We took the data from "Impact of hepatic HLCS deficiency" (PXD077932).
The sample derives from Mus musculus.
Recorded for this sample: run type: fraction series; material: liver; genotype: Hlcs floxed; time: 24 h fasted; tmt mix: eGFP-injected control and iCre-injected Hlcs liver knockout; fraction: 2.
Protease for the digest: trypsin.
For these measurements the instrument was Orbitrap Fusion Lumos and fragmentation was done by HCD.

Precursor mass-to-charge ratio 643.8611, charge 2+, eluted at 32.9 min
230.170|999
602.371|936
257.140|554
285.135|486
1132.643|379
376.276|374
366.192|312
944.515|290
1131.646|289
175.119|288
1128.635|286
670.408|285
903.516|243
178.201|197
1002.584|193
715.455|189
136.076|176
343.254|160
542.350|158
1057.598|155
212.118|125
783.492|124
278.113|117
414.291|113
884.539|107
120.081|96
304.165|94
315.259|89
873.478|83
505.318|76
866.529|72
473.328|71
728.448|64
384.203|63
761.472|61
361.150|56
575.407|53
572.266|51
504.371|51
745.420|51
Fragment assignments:
376.276 → y1
505.318 → y2
602.371 → y3
715.455 → y4
903.516 → y6
1002.584 → y7
285.135 → b2
384.203 → b3
572.266 → b5
1131.646 → y8-18
366.192 → b3-18
257.140 → a2
304.165 → internal FVG
120.081 → imm F
230.170 → cleaved tag
1132.643 → y8-18 isotope
Leading candidate: HFVGMLPEK(tmt) 0.99
Modified residues: a TMT 6/10/11-plex tag on K9
Calculated monoisotopic mass: 1285.7056 Da
Error: +1.6 ppm
Explained intensity: 62%
Bonds covered: 6 of 8
Species: Mus musculus
Neutral mass: 1285.708 Da